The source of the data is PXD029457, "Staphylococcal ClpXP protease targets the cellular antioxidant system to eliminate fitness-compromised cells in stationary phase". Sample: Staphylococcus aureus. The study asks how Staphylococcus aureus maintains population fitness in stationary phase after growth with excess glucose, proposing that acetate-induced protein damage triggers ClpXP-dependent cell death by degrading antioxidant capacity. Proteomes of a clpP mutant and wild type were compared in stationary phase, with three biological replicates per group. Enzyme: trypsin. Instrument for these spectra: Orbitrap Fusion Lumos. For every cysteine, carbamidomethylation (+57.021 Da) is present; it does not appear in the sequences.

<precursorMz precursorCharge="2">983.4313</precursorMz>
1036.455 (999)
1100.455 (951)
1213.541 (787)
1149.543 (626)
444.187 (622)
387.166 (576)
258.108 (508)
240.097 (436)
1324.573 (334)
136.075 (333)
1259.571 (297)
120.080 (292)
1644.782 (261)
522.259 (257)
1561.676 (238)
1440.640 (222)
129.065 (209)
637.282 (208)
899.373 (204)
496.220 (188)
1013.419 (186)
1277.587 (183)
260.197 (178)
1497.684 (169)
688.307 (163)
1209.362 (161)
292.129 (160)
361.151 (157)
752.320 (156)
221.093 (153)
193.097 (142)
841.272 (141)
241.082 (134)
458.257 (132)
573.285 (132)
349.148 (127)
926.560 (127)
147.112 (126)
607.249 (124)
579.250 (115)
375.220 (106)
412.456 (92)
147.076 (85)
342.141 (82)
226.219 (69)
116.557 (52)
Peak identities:
120.08 immonium F
136.08 immonium Y
147.11 y1
193.10 internal-GY-28
221.09 internal-GY
240.10 b2-18
241.08 b2-17
258.11 b2
260.20 y2
292.13 internal-YQ
349.15 internal-GYQ
375.22 y3
387.17 b3-18
444.19 b4-18
458.26 y4-64
496.22 internal-QFGY
522.26 y4
573.29 y5-64
607.25 b5-18
637.28 y5
752.32 y6
899.37 y7
1013.42 y8
1036.46 y9-64
1100.46 y9
1149.54 y10-64
1213.54 y10
1324.57 y11-17
1497.68 y13-64
1561.68 y13
ID: EQFGYQLSNFDDM[Oxidation]DIK
Confidence: secure
Lower-ranked matches: none
Modifications: oxidation on M13 | Formula: C86H124N20O31S | Monoisotopic mass: 1964.8462 Da | Precursor mass error: +0.9 ppm | Matched intensity: 80% | Backbone bonds with an ion: 12 of 15 | Precursor neutral mass: 1964.848 Da | Order not shown by the fragments: E1-Q2, G4-Q6